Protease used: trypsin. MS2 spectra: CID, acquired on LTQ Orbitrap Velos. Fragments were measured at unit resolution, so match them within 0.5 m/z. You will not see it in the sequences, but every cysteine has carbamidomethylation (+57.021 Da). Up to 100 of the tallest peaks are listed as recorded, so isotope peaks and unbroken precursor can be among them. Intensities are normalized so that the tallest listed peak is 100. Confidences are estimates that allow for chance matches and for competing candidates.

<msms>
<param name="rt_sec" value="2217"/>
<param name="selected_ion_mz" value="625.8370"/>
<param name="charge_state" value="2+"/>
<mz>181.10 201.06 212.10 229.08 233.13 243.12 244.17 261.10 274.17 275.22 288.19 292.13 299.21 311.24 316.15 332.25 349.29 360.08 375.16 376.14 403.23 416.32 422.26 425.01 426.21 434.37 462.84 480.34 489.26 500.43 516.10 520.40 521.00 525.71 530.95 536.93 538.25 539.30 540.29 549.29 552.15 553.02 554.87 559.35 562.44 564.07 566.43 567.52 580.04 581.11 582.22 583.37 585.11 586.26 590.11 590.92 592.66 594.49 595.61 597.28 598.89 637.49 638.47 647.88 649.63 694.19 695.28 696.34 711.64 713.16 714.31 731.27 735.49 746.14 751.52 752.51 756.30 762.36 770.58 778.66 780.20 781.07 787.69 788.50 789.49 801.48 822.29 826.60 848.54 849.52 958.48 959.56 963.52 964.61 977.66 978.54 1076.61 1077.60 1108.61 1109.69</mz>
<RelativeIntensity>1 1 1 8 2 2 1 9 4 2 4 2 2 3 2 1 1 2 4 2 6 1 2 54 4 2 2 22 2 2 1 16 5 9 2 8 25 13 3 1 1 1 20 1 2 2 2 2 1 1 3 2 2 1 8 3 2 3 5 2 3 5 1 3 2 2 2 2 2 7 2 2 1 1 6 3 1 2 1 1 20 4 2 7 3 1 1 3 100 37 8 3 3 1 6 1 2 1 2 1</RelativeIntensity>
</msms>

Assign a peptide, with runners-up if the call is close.
AAMEPNVIHIR [very strong]

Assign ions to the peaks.
274.17 b3 | 288.19 y2 | 375.16 a4 | 403.23 b4 | 425.01 y7^2 or y3 | 480.34 y8-H2O^2 | 520.40 y4-H2O | 538.25 y4 | 554.87 y9^2 | 637.49 y5 | 638.47 y5 M+1 | 695.28 b7-H2O | 751.52 y6 | 752.51 y6 M+1 | 826.60 b8 | 848.54 y7 | 849.52 y7 M+1 | 963.52 b9 | 964.61 b9 M+1 | 977.66 y8 | 978.54 y8 M+1 | 1108.61 y9 | 1109.69 y9 M+1

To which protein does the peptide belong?
Polycystin family receptor for egg jelly (A0A8D0Z542), residues 279 to 289; number of other genes with the same peptide: 3.